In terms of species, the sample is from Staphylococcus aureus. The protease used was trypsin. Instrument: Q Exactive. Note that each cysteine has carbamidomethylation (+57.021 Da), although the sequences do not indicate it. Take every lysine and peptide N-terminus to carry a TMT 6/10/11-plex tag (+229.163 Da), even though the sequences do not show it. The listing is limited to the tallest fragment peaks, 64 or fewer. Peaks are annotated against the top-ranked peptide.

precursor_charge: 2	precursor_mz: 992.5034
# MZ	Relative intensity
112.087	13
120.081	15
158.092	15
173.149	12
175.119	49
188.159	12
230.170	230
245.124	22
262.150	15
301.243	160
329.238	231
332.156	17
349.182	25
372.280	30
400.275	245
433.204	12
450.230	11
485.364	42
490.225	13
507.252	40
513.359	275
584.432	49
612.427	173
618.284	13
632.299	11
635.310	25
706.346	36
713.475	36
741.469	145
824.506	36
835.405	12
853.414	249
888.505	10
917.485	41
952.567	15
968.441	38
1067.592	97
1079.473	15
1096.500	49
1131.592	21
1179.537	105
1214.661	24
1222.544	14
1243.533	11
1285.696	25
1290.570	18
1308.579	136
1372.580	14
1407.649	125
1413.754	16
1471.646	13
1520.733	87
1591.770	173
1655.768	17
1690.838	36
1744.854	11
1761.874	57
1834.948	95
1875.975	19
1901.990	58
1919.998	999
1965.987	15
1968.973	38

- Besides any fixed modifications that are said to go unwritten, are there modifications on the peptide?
  Yes, list oxidation on M6.

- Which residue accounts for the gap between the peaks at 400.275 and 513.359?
  Spacing 113.084 -> leucine or isoleucine (L/I), residue mass 113.084.

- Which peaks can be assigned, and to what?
  175.119 -> y1, 262.150 -> y2, 349.182 -> y3, 450.230 -> y4, 507.252 -> y5, 635.310 -> y6, 706.346 -> y7, 853.414 -> y8, 968.441 -> y9, 1096.500 -> y10, 1243.533 -> y11, 1372.580 -> y12, 1471.646 -> y13, 1655.768 -> y15, 329.238 -> b1, 400.275 -> b2, 513.359 -> b3, 612.427 -> b4, 741.469 -> b5, 888.505 -> b6, 1131.592 -> b8, 158.092 -> y1-NH3, 245.124 -> y2-NH3, 332.156 -> y3-NH3, 433.204 -> y4-NH3, 490.225 -> y5-NH3, 618.284 -> y6-NH3, 835.405 -> y8-H2O, 1079.473 -> y10-NH3, 1179.537 -> y11-CH4SO, 1308.579 -> y12-CH4SO, 1407.649 -> y13-CH4SO, 1520.733 -> y14-CH4SO, 1591.770 -> y15-CH4SO, 824.506 -> b6-CH4SO, 952.567 -> b7-CH4SO, 1067.592 -> b8-CH4SO, 1214.661 -> b9-CH4SO, 1285.696 -> b10-CH4SO, 1413.754 -> b11-CH4SO, 301.243 -> a1, 372.280 -> a2, 485.364 -> a3, 584.432 -> a4, 713.475 -> a5, 112.087 -> immonium R-NH3, 120.081 -> immonium F, 230.170 -> intact tag

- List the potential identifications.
  VALVEM(ox)QDFAQGTSSR
Match probability: 99%

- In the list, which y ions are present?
  y1, y2, y3, y4, y5, y6, y7, y8, y9, y10, y11, y12, y13 and y15.

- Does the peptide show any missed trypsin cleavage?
  None present.